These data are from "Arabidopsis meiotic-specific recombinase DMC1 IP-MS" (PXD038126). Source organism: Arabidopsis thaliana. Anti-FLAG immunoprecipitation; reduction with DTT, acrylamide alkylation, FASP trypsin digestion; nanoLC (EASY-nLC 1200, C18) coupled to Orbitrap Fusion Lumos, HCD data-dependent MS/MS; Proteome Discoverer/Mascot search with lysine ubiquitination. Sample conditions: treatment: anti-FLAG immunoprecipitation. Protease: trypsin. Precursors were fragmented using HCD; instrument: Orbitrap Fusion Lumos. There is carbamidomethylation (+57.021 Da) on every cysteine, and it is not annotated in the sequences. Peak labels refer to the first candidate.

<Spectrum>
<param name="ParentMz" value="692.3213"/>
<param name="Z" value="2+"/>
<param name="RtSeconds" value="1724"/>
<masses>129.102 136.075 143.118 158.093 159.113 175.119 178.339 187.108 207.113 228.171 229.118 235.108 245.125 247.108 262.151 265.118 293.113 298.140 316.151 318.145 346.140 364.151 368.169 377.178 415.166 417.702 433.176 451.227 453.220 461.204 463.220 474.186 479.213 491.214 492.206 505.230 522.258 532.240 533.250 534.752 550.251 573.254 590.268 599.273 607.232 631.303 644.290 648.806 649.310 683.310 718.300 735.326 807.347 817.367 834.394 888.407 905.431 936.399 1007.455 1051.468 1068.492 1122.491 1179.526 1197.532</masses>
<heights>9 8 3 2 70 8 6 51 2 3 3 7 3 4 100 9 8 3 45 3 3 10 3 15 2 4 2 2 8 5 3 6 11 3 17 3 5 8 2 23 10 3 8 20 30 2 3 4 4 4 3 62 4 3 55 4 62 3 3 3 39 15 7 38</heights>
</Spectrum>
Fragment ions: y1 +R (175.119), y2 +S (262.151), y3 +D (377.178), y4 +D (492.206), y5 +D (607.232), y6 +K (735.326), y6^2 (368.169), y7 +V (834.394), y7^2 (417.702), y8 +A (905.431), y8^2 (453.220), y9 +Y (1068.492), y9^2 (534.752), y10 +E (1197.532), y10^2 (599.273), y11^2 +V (648.806), b2 +SV (187.108), b3 +E (316.151), b4 +Y (479.213), b5 +A (550.251), b10 (1122.491), y1-NH3 (158.093), y2-NH3 (245.125), y6-NH3 (718.300), y7-NH3 (817.367), y8-NH3 (888.407), y9-NH3 (1051.468), y10-H2O (1179.526), y10-H2O^2 (590.268), b3-H2O (298.140), b4-H2O (461.204), b5-H2O (532.240), b6-H2O (631.303), a2 (159.113), a5 (522.258), prec-H2O^2 (683.310), int YA-CO (207.113), int VK (228.171), int VE (229.118), int YA (235.108), int EY-CO (265.118), int EY (293.113), int EYA-H2O (346.140), int EYA (364.151), int VEYA (463.220), int KDDD (474.186), Y immonium (136.075), y11^2 M+1 (649.310)
Proposed peptide: SVEYAVKDDDSR
Confidence in the match: almost certain
Also possible: none close
Precursor mass error: -2.4 ppm; Explained intensity: 94%; Backbone bonds with an ion: 11 of 11; Neutral mass: 1382.628 Da